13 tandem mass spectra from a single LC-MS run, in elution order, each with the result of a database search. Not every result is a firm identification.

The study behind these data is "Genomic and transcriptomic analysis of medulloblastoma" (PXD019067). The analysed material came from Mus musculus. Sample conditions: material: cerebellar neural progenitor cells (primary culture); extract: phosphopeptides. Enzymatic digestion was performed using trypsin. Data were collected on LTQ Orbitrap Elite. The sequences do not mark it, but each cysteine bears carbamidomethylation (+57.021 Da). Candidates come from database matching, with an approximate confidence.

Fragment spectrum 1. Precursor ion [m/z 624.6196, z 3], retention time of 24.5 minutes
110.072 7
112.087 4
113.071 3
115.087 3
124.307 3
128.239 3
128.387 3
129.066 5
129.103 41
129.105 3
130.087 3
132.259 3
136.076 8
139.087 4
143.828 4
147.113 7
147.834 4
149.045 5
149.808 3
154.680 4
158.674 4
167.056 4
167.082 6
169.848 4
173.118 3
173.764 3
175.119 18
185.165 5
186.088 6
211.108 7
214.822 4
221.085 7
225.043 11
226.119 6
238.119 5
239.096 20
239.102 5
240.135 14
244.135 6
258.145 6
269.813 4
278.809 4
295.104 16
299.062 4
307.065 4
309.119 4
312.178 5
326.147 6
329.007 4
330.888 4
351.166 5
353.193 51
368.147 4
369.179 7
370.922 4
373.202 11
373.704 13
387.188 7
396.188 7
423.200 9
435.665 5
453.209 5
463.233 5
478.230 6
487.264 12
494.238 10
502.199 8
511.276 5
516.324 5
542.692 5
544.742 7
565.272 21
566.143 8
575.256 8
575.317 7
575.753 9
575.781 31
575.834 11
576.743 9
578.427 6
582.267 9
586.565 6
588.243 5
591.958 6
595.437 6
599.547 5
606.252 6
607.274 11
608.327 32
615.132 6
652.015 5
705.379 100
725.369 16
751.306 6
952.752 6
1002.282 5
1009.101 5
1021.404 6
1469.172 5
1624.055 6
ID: AGGAS[Phospho]PAASSTTQPPAQHR
Est. probability: 0.90
Mods: phosphorylation on S5 | Error: +2.5 ppm | Taxon: Mus musculus
Annotated peaks:
  175.119 y1
  312.178 y2
  511.276 y4
  608.327 y5
  705.379 y6
  353.193 y6^2
  129.066 b2
  186.088 b3
  326.147 b5-98
  423.200 b6-98
  494.238 b7-98
  565.272 b8-98
  1021.404 b12-18
  591.958 precursor-98^3
  240.135 int(PAA)
  110.072 H immonium
  112.087 R-17 immonium

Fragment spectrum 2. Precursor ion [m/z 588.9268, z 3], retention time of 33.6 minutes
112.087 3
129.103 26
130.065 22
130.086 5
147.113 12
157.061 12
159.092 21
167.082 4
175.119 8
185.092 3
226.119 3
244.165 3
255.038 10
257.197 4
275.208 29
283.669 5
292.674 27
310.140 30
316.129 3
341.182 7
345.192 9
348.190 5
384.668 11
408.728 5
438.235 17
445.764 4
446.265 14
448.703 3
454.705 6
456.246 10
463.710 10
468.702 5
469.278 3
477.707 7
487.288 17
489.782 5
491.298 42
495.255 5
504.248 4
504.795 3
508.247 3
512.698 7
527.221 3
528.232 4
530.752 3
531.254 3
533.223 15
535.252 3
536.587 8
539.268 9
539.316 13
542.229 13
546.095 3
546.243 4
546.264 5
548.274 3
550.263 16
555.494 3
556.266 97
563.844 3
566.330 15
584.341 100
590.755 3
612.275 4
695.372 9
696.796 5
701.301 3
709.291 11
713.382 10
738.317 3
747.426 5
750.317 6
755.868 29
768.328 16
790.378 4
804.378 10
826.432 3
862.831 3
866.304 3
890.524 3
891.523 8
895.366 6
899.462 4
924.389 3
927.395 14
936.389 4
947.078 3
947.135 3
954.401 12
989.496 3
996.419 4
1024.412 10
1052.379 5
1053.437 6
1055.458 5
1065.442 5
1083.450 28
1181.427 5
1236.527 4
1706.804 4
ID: SS[Phospho]PERNDWEPPDKK
Est. probability: 0.90
Other candidates: S[Phospho]SPERNDWEPPDKK (confidence 0.05)
Too few site-determining ions to place the modification firmly.
Mods: phosphorylation on S2 | Error: +3.9 ppm | Taxon: Mus musculus
Annotated peaks for the leading candidate:
  147.113 y1
  275.208 y2
  487.288 y4
  584.341 y5
  292.674 y5^2
  713.382 y6
  899.462 y7
  755.868 y12^2
  504.248 y12^3
  255.038 b2
  866.304 b7
  1052.379 b8
  1181.427 b9
  129.103 y1-18
  130.086 y1-17
  257.197 y2-18
  469.278 y4-18
  566.330 y5-18
  283.669 y5-18^2
  695.372 y6-18
  348.190 y6-18^2
  790.378 y13-98^2
  157.061 b2-98
  768.328 b7-98
  384.668 b7-98^2
  954.401 b8-98
  477.707 b8-98^2
  1083.450 b9-98
  542.229 b9-98^2
  590.755 b10-98^2
  696.796 b12-98^2
  556.266 precursor-98^3
  310.140 int(PPD)
  316.129 int(WE)
  341.182 int(PDK)
  438.235 int(PPDK)
  612.275 int(PERND)
  112.087 R-17 immonium
  159.092 W immonium

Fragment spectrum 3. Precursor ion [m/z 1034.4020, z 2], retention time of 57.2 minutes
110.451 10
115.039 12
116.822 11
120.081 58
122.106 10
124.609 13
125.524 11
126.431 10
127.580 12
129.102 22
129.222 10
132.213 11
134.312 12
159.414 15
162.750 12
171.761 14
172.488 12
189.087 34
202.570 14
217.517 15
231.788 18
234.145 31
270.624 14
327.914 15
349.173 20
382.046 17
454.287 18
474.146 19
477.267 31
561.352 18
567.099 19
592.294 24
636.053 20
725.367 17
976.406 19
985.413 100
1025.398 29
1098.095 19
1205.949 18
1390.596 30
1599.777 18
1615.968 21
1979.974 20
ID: TSFDENDS[Phospho]EELEDKDSK
Est. probability: 0.90
Mods: phosphorylation on S8 | Error: +2.6 ppm | Taxon: Mus musculus
Annotated peaks:
  234.145 y2
  349.173 y3
  477.267 y4
  592.294 y5
  189.087 b2
  129.102 y1-18
  1390.596 y12-98
  985.413 precursor-98^2
  1025.398 precursor-18^2
  474.146 int(DEND)
  120.081 F immonium

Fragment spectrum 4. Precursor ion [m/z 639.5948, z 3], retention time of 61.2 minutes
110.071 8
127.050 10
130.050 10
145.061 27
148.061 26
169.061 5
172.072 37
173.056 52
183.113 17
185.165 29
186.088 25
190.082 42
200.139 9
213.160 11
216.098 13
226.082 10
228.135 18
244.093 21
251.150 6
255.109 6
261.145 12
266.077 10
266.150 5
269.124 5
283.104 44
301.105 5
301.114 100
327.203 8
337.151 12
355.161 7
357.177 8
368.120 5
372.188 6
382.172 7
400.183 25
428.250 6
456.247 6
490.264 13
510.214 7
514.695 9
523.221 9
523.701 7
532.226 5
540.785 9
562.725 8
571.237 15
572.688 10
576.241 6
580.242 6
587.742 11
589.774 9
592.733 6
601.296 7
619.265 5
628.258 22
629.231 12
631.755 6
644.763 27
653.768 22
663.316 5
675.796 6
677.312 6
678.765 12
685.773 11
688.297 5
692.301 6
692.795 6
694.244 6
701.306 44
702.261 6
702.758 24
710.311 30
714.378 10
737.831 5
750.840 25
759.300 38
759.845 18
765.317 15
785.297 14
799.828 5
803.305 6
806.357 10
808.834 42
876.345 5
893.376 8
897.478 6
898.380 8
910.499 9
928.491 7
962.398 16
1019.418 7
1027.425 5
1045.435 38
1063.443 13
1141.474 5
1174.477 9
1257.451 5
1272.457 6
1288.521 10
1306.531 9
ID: DGQVINETS[Phospho]QHHDDLE
Est. probability: 0.90
Other candidates: DGQVINET[Phospho]SQHHDDLE (confidence 0.05)
Too few site-determining ions to place the modification firmly.
Mods: phosphorylation on S9 | Error: +2.1 ppm | Taxon: Mus musculus
Annotated peaks for the leading candidate:
  148.061 y1
  261.145 y2
  628.258 y5
  765.317 y6
  893.376 y7
  702.758 y11^2
  759.300 y12^2
  808.834 y13^2
  173.056 b2
  301.114 b3
  400.183 b4
  130.050 y1-18
  876.345 y7-17
  962.398 y8-98
  1063.443 y9-98
  532.226 y9-98^2
  1272.457 y10-18
  1306.531 y11-98
  653.768 y11-98^2
  694.244 y11-17^2
  710.311 y12-98^2
  759.845 y13-98^2
  799.828 y13-18^2
  283.104 b3-18
  382.172 b4-18
  145.061 a2
  372.188 a4
  185.165 int(VI-28)
  186.088 int(GQ)
  200.139 int(QV-28)
  213.160 int(VI)
  216.098 int(NE-28)
  226.082 int(NE-18)
  228.135 int(QV)
  244.093 int(NE)
  327.203 int(VIN)
  357.177 int(INE)
  368.120 int(HDD)
  456.247 int(VINE)
  110.071 H immonium

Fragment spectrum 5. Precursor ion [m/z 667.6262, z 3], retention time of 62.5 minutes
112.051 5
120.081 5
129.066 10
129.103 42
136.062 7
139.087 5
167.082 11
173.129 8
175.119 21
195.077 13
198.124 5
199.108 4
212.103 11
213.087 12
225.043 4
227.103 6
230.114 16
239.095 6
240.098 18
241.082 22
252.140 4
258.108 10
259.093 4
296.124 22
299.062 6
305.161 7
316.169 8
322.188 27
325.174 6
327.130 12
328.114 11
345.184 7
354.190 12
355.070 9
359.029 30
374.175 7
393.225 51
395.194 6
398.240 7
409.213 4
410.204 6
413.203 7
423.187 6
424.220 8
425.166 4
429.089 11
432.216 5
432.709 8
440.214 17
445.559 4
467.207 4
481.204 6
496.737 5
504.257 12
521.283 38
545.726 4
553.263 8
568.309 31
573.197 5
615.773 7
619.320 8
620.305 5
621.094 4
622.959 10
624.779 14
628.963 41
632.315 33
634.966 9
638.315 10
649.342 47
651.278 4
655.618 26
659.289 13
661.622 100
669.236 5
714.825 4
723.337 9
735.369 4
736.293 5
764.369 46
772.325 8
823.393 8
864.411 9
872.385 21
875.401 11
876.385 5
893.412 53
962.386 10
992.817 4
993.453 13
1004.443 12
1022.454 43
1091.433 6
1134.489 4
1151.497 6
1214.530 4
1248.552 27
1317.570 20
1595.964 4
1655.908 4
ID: QESLKS[Phospho]PEEEDQQAFR
Est. probability: 0.99
Mods: phosphorylation on S6 | Error: +2.2 ppm | Taxon: Mus musculus
Annotated peaks:
  175.119 y1
  322.188 y2
  393.225 y3
  521.283 y4
  649.342 y5
  325.174 y5^2
  764.369 y6
  893.412 y7
  1022.454 y8
  1151.497 y9
  1248.552 y10
  624.779 y10^2
  772.325 y12^2
  872.385 y14^2
  258.108 b2
  305.161 y2-17
  504.257 y4-17
  632.315 y5-17
  374.175 y6-17^2
  875.401 y7-18
  876.385 y7-17
  1004.443 y8-18
  615.773 y10-18^2
  1317.570 y11-98
  659.289 y11-98^2
  723.337 y12-98^2
  823.393 y14-98^2
  240.098 b2-18
  241.082 b2-17
  327.130 b3-18
  328.114 b3-17
  440.214 b4-18
  568.309 b5-18
  736.293 b6-17
  962.386 b8-17
  481.204 b8-18^2
  1091.433 b9-17
  545.726 b9-18^2
  230.114 a2
  634.966 precursor-98^3
  661.622 precursor-18^3
  199.108 int(PE-28)
  227.103 int(PE)
  259.093 int(EE)
  120.081 F immonium

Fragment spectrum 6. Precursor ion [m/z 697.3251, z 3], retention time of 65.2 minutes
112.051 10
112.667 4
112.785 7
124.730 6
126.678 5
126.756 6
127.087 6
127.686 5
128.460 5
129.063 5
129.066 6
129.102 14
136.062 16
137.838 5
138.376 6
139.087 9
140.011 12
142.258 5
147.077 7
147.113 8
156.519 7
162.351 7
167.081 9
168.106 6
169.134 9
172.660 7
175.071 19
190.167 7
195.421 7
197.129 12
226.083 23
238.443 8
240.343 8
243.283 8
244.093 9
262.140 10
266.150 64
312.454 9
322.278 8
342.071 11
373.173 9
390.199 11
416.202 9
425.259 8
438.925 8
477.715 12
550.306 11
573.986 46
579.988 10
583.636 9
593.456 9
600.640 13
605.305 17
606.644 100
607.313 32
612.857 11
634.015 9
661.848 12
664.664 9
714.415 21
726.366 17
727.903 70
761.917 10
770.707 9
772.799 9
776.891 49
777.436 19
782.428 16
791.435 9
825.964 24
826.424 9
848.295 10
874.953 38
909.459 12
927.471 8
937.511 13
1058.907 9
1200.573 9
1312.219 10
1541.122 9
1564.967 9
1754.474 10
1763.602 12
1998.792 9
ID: SSS[Phospho]PVTELTARS[Phospho]PVKQDK
Est. probability: 0.85
Other candidates: SSS[Phospho]PVTELT[Phospho]ARSPVKQDK (confidence 0.15)
Too few site-determining ions to place the modification firmly.
Mods: phosphorylation on S3 and phosphorylation on S12 | Error: +2.0 ppm | Taxon: Mus musculus
Annotated peaks for the leading candidate:
  147.113 y1
  262.140 y2
  390.199 y3
  714.415 y6
  605.305 y10^2
  661.848 y11^2
  726.366 y12^2
  776.891 y13^2
  826.424 y14^2
  874.953 y15^2
  583.636 y15^3
  175.071 b2
  342.071 b3
  129.102 y1-18
  373.173 y3-17
  612.857 y11-98^2
  727.903 y13-98^2
  777.436 y14-98^2
  825.964 y15-98^2
  909.459 y16-98^2
  244.093 b3-98
  147.077 a2
  664.664 precursor-98^3

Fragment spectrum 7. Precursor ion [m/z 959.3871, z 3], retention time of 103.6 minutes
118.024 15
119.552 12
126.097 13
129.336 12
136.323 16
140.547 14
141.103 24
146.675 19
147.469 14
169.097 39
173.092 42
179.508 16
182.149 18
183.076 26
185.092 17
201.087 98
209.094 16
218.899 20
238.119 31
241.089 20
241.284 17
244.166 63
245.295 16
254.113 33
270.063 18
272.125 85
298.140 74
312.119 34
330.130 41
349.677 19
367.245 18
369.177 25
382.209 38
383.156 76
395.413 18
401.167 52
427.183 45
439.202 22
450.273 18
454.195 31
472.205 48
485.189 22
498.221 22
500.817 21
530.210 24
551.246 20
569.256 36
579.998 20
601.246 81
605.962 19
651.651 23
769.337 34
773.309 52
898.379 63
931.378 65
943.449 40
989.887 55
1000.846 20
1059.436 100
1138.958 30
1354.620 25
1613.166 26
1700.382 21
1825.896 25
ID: EAAEAEPAEPSS[Phospho]PAAEAEGASASSTSS[Phospho]PK
Est. probability: 0.50
Other candidates: EAAEAEPAEPS[Phospho]SPAAEAEGASASSTSS[Phospho]PK (confidence 0.10); EAAEAEPAEPSS[Phospho]PAAEAEGASASSTS[Phospho]SPK (confidence 0.10); EAAEAEPAEPSS[Phospho]PAAEAEGASASST[Phospho]SSPK (confidence 0.05); another sequence or form (confidence 0.25)
Too few site-determining ions to place the modification firmly.
Annotated peaks for the leading candidate:
  244.166 y2
  773.309 y7
  931.378 y9
  1059.436 y11
  989.887 y20^2
  201.087 b2
  272.125 b3
  401.167 b4
  472.205 b5
  601.246 b6
  769.337 b8
  898.379 b9
  241.089 y4-17^2
  183.076 b2-18
  254.113 b3-18
  383.156 b4-18
  454.195 b5-18
  173.092 a2
  141.103 int(PA-28)
  169.097 int(PA)
  185.092 int(PS)
  298.140 int(AEP)
  312.119 int(EAE-18)
  330.130 int(EAE)
  369.177 int(AEPA)
  427.183 int(EAEP)
  569.256 int(PAAEAE)

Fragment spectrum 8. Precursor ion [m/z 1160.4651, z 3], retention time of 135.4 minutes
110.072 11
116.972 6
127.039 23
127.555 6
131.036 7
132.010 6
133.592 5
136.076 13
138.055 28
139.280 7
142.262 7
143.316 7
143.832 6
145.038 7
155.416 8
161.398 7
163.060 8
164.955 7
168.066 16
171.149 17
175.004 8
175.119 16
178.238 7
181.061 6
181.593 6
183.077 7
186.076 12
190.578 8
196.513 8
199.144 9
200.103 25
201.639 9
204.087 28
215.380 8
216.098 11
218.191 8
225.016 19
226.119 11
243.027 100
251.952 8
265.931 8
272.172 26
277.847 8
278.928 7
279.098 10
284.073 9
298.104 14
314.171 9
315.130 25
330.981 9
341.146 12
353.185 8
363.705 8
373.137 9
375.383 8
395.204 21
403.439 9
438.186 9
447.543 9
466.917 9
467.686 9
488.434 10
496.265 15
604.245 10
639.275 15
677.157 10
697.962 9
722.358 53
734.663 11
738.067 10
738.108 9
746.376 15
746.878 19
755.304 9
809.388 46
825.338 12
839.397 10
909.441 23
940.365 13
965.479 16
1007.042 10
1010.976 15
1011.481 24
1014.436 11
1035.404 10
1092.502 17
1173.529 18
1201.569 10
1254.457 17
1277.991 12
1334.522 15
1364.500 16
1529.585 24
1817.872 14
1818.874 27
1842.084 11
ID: AQDATAGVLWNEEDT[Phospho]DEDEDDDGVSPESHPR
Est. probability: 0.85
Other candidates: another sequence or form (confidence 0.15)
Mods: phosphorylation on T15 | Error: +4.0 ppm | Taxon: Mus musculus
Annotated peaks:
  175.119 y1
  272.172 y2
  496.265 y4
  722.358 y6
  809.388 y7
  965.479 y9
  200.103 b2
  315.130 b3
  1277.991 y22-98^2
  1334.522 y23-98^2
  183.077 b2-17
  298.104 b3-17
  373.137 int(NEE)
  110.072 H immonium

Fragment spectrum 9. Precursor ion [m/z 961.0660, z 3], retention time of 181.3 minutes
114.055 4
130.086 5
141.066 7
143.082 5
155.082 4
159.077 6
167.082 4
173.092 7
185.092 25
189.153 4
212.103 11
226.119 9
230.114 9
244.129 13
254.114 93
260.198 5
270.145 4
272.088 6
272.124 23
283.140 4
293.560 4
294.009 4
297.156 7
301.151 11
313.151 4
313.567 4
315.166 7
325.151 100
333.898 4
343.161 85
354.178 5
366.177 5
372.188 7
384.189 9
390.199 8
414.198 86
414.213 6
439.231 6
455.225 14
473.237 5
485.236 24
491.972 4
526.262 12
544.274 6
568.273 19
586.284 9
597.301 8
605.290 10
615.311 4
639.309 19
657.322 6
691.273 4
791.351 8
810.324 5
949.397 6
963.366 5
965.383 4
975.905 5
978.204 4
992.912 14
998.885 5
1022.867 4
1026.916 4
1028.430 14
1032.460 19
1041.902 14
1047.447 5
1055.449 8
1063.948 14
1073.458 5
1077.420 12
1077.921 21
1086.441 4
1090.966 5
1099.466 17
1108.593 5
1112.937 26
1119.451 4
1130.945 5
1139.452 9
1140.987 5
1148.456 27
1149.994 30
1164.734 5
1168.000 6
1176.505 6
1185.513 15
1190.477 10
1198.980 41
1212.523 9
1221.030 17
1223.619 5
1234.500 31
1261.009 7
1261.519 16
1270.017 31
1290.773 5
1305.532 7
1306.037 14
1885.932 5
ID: AASAAATAAAS[Phospho]AATAASAAS[Phospho]GSPGSGEGSAGGEK
Est. probability: 0.40
Other candidates: AASAAATAAAS[Phospho]AATAAS[Phospho]AASGSPGSGEGSAGGEK (confidence 0.20); AASAAATAAAS[Phospho]AAT[Phospho]AASAASGSPGSGEGSAGGEK (confidence 0.05); AASAAATAAAS[Phospho]AATAASAASGS[Phospho]PGSGEGSAGGEK (confidence 0.05); another sequence or form (confidence 0.30)
Too few site-determining ions to place the modification firmly.
Annotated peaks for the leading candidate:
  390.199 y4
  605.290 y7
  791.351 y9
  1032.460 y12
  1176.505 y14
  143.082 b2
  230.114 b3
  301.151 b4
  372.188 b5
  544.274 b7
  615.311 b8
  130.086 y1-17
  315.166 y3-18
  212.103 b3-18
  283.140 b4-18
  354.178 b5-18
  526.262 b7-18
  597.301 b8-18

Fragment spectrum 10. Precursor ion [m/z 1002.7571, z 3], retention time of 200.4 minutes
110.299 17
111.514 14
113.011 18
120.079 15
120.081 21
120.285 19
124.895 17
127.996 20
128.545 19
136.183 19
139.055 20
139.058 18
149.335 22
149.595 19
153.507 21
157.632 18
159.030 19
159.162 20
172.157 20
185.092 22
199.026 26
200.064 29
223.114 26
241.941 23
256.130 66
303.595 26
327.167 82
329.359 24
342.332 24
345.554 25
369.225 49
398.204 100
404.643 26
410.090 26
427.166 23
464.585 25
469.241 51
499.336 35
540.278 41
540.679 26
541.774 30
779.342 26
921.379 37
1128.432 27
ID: [Acetyl]-AAAAAAAAAAGDSDSWDADTFS[Phospho]M[Oxidation]EDPVRK
Est. probability: 0.35
Other candidates: [Acetyl]-AAAAAAAAAAGDSDSWDADT[Phospho]FSM[Oxidation]EDPVRK (confidence 0.25); [Acetyl]-AAAAAAAAAAGDS[Phospho]DSWDADTFSM[Oxidation]EDPVRK (confidence 0.15); [Acetyl]-AAAAAAAAAAGDSDS[Phospho]WDADTFSM[Oxidation]EDPVRK (confidence 0.15)
Too few site-determining ions to place the modification firmly.
Annotated peaks for the leading candidate:
  499.336 y4
  185.092 b2
  256.130 b3
  327.167 b4
  398.204 b5
  469.241 b6
  540.278 b7
  120.081 F immonium

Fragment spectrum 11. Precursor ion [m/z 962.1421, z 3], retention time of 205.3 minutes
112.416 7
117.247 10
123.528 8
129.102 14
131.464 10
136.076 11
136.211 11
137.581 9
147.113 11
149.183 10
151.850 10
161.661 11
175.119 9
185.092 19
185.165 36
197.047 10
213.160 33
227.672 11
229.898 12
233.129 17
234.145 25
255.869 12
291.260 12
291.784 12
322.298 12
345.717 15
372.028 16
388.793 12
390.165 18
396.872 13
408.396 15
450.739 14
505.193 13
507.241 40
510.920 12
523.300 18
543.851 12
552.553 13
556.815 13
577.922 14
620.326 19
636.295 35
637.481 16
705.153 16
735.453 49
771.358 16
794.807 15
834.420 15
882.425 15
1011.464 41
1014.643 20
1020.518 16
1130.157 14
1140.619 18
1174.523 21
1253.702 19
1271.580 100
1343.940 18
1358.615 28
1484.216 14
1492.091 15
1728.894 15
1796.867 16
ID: VLS[Phospho]PLRSPPLLGSESPYEDFLSADSK
Est. probability: 0.55
Other candidates: VLSPLRS[Phospho]PPLLGSESPYEDFLSADSK (confidence 0.45)
Too few site-determining ions to place the modification firmly.
Taxon: Mus musculus
Annotated peaks for the leading candidate:
  147.113 y1
  234.145 y2
  507.241 y5
  620.326 y6
  882.425 y8
  1011.464 y9
  1174.523 y10
  1271.580 y11
  636.295 y11^2
  1358.615 y12
  213.160 b2
  1140.619 b10
  1253.702 b11
  129.102 y1-18
  735.453 b7-98
  185.165 a2
  185.092 int(SP)
  390.165 int(PYE)
  505.193 int(PYED)
  136.076 Y immonium

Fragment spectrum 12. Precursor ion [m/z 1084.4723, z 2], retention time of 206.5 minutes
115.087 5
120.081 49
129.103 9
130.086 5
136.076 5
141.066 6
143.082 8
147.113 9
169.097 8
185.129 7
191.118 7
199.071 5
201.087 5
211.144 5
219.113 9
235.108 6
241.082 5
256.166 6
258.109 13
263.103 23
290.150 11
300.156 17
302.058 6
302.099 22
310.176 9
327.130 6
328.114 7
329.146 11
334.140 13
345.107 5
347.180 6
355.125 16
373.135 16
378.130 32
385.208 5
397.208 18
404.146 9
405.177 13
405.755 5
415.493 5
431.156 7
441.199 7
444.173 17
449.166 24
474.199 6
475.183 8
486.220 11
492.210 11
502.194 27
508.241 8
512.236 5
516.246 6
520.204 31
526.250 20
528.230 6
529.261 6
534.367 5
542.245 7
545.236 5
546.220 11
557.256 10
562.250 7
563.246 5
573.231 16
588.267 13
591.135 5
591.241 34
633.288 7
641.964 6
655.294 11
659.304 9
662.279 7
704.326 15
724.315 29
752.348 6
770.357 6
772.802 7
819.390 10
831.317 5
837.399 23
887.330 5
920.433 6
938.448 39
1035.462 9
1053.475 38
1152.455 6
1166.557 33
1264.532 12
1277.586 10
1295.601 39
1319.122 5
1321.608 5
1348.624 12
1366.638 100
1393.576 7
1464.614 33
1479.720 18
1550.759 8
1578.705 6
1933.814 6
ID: AAFDDAIAELDTLS[Phospho]EESYK
Est. probability: 0.98
Mods: phosphorylation on S14 | Error: +2.5 ppm | Taxon: Mus musculus
Annotated peaks:
  147.113 y1
  310.176 y2
  397.208 y3
  526.250 y4
  655.294 y5
  1264.532 y10
  1393.576 y11
  1464.614 y12
  143.082 b2
  290.150 b3
  405.177 b4
  520.204 b5
  591.241 b6
  704.326 b7
  129.103 y1-18
  130.086 y1-17
  508.241 y4-18
  724.315 y6-98
  837.399 y7-98
  938.448 y8-98
  1053.475 y9-98
  1166.557 y10-98
  1295.601 y11-98
  1366.638 y12-98
  1479.720 y13-98
  1550.759 y14-98
  502.194 b5-18
  573.231 b6-18
  115.087 a2
  492.210 a5
  563.246 a6
  185.129 int(AI)
  191.118 int(AF-28)
  201.087 int(AE)
  219.113 int(AF)
  235.108 int(FD-28)
  256.166 int(AIA)
  263.103 int(FD)
  300.156 int(DAI)
  302.099 int(DDA)
  334.140 int(AFD)
  378.130 int(FDD)
  385.208 int(AIAE)
  449.166 int(AFDD)
  120.081 F immonium
  136.076 Y immonium

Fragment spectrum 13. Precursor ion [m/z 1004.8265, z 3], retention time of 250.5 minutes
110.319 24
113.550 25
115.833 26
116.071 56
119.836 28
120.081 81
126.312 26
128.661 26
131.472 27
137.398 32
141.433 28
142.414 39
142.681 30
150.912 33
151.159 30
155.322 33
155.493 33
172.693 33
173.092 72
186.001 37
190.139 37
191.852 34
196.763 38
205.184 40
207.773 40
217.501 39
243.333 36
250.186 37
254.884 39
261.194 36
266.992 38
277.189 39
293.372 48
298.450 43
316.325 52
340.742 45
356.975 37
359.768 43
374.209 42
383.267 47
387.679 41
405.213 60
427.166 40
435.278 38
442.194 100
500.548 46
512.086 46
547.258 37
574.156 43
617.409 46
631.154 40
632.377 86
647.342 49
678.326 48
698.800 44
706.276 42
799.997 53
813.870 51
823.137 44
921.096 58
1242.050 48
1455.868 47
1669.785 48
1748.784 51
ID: FSAVLVEPPPLNLPSAGLS[Phospho]SQELSGPGDGP
Est. probability: 0.15
Other candidates: FSAVLVEPPPLNLPSAGLSS[Phospho]QELSGPGDGP (confidence 0.15); FSAVLVEPPPLNLPSAGLSSQELS[Phospho]GPGDGP (confidence 0.15); FSAVLVEPPPLNLPS[Phospho]AGLSSQELSGPGDGP (confidence 0.10); another sequence or form (confidence 0.45)
Too few site-determining ions to place the modification firmly.
Annotated peaks for the leading candidate:
  116.071 y1
  173.092 y2
  442.194 y5
  1748.784 y18
  405.213 b4
  120.081 F immonium